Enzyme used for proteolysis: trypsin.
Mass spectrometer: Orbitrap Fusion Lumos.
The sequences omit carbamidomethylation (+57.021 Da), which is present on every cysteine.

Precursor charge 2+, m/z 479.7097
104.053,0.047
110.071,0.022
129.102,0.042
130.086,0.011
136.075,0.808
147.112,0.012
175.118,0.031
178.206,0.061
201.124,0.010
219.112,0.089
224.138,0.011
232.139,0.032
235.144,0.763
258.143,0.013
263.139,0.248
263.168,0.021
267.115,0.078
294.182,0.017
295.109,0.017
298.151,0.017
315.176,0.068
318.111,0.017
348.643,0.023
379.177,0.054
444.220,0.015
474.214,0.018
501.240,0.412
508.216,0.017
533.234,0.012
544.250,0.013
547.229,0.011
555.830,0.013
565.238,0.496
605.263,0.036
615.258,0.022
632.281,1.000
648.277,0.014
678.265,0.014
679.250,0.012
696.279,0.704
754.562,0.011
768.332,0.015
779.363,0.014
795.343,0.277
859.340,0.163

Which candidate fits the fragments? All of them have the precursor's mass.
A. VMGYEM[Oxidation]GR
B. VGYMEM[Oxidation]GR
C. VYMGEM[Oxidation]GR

C
The matched b and y ions number 5 for A, 5 for B and 9 for C.

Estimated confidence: secure
Matched peaks: 175.118: y1, 232.139: y2, 379.177: y3, 508.216: y4, 565.238: y5, 696.279: y6, 348.643: y6(2+), 859.340: y7, 263.139: b2, 315.176: y3-CH4SO, 444.220: y4-CH4SO, 501.240: y5-CH4SO, 547.229: y5-H2O, 632.281: y6-CH4SO, 678.265: y6-H2O, 679.250: y6-NH3, 795.343: y7-CH4SO, 235.144: a2, 267.115: int. YM-CO, 295.109: int. YM, 318.111: int. MGE, 104.053: M immonium, 136.075: Y immonium